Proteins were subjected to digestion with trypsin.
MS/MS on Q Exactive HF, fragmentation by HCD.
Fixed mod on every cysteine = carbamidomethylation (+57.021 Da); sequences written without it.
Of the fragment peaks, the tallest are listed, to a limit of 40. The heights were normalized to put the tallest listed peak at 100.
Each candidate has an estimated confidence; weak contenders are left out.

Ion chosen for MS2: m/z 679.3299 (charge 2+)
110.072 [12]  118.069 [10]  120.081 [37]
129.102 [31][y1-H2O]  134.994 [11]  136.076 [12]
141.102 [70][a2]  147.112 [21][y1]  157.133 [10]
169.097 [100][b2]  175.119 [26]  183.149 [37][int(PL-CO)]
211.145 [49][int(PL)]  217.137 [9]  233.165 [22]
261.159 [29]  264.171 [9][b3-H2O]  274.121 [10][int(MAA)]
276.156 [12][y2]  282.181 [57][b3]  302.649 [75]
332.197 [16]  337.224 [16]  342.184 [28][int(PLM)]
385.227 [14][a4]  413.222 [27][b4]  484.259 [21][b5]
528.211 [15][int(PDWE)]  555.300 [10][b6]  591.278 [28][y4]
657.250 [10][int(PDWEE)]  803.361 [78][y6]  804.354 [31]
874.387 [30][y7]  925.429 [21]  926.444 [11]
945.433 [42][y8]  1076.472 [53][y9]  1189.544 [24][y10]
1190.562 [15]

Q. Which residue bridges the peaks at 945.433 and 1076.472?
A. Gap of 131.039 observed, consistent with residue mass 131.040 for methionine (M).

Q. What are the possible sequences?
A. APLMAAPDWEEK - 99%

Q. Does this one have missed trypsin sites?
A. The peptide contains none.

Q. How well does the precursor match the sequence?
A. Computed m/z 679.3265, giving +5.0 ppm error.

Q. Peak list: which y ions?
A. y1, y2, y4, y6, y7, y8, y9 and y10.